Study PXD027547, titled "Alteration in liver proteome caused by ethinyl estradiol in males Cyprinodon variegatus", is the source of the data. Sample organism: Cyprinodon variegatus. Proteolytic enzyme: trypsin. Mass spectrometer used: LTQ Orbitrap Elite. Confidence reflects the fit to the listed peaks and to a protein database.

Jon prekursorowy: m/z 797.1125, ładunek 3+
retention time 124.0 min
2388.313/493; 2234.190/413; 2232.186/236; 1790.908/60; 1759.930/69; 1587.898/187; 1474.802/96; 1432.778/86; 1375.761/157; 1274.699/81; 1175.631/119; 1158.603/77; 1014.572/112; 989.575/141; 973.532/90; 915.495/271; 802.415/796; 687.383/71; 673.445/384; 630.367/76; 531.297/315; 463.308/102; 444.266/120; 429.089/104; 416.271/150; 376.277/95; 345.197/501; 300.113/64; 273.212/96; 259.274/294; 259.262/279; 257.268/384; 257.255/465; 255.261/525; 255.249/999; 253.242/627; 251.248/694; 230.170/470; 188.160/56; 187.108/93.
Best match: (tmt)-DVSVGDIVTVGEC(cam)RPLSK(tmt)
Reliability: high, 99%
Next best: none found
PTMs: a TMT 6/10/11-plex tag on the N-terminus, carbamidomethylation on C13 and a TMT 6/10/11-plex tag on K18 | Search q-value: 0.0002 | Measured neutral mass: 2388.316 Da
Assignments: intact tag 230.17; b1 345.20; y1 376.28; a2 416.27; b2 444.27; y2 463.31; b3 531.30; b4 630.37; y4 673.45; b5 687.38; b6 802.42; b7 915.50; y16 2+ 973.53; y6 989.58; b8 1014.57; y8-NH3 1158.60; y8 1175.63; y9 1274.70; y10 1375.76; y11 1474.80; y12 1587.90; y14 1759.93